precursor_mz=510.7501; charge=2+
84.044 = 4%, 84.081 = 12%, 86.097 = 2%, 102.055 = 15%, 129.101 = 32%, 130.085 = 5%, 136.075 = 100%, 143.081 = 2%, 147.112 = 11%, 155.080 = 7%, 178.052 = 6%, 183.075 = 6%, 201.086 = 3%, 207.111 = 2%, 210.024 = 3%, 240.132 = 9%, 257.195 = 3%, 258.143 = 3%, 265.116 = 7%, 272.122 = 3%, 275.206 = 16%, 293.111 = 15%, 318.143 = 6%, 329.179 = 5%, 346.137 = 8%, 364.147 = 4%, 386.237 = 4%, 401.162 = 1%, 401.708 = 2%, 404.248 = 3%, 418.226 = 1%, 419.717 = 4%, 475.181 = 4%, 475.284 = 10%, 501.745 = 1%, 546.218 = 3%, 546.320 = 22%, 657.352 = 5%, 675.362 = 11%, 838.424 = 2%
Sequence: [-17.0265]-QAYEAAEKK
Reliability: 0.99
Modified residues: cyclisation to pyroglutamate on the N-terminus
Calculated monoisotopic mass: 1019.4924 Da
Precursor error: -6.6 ppm
Cleavages seen: 7 of 8
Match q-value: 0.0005
Source protein: Putative dihem cytochrome c (NITMOv2_0741, A0A0K2G990)
Order not shown by the fragments: Q1-A2
Annotation:
- 147.11: y1+
- 275.21: y2+
- 404.25: y3+
- 475.28: y4+
- 546.32: y5+
- 675.36: y6+
- 838.42: y7+
- 419.72: y7++
- 183.08: b2+
- 346.14: b3+
- 475.18: b4+
- 546.22: b5+
- 129.10: y1-H2O+
- 130.09: y1-NH3+
- 257.20: y2-H2O+
- 386.24: y3-H2O+
- 657.35: y6-H2O+
- 329.18: y6-H2O++
- 84.04: a1+
- 155.08: a2+
- 318.14: a3+
- 501.75: precursor-H2O++
- 143.08: internal AA
- 201.09: internal EA
- 240.13: internal EK-H2O
- 258.14: internal EK
- 265.12: internal YE-CO
- 272.12: internal EAA
- 293.11: internal YE
- 364.15: internal AYE
- 401.16: internal EAAE
- 84.08: Imm-K-NH3
- 102.06: Imm-E
- 136.08: Imm-Y

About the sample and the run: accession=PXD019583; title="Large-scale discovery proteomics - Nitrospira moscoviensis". The sample derives from Nitrospira moscoviensis. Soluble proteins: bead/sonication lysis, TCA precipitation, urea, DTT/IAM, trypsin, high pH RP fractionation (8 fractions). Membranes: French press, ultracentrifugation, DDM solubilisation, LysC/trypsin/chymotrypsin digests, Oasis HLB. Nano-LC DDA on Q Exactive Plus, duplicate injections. Sample conditions: run type: fraction series; strain: M-1; genome: NZ_CP011801.1; material: cells; medium: NOB mineral salts medium with nitrite; setting: membrane bioreactor, steady state; extract: soluble protein fraction, high pH reversed-phase fractionated; fraction: high pH fraction 1. Enzyme used for proteolysis: trypsin.